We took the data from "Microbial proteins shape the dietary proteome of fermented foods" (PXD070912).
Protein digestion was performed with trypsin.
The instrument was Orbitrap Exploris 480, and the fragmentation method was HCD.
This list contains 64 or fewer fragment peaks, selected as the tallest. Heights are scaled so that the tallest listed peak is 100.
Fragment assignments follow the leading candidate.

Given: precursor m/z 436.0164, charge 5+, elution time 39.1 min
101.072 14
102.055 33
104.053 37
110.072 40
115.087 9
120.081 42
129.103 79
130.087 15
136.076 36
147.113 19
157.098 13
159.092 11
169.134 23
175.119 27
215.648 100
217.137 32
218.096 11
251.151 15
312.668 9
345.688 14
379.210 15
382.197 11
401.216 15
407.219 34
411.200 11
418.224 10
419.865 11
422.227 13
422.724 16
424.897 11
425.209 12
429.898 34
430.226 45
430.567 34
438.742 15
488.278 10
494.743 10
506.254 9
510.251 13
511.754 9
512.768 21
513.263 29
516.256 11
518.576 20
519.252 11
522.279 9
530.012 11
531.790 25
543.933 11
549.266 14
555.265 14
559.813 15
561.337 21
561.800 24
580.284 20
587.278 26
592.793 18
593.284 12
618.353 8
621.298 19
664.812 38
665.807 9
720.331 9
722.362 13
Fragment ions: y3^2 215.648, immonium H 110.072, y12^2 664.812, immonium M 104.053, immonium E 102.055, a2 217.137, y1 175.119, y9^2 512.768, y14^3 518.576, y11^2 621.298, y10^2 592.793, internal IHQ 379.210, immonium Q 101.072, internal MIHQ 510.251, y13-17^2 720.331
Best candidate: IMIHQPQSGC[+57.0215]GGHVEDVRR [90%]
Elemental formula: C89H146N32O28S2
Monoisotopic mass: 2175.0426 Da
Precursor mass error: +1.4 ppm
Bonds covered: 7 of 18
Observed mass: 2175.046 Da
Stretches of unproven order: I1-Q5, P6-Q7, G11-D16, V17-R18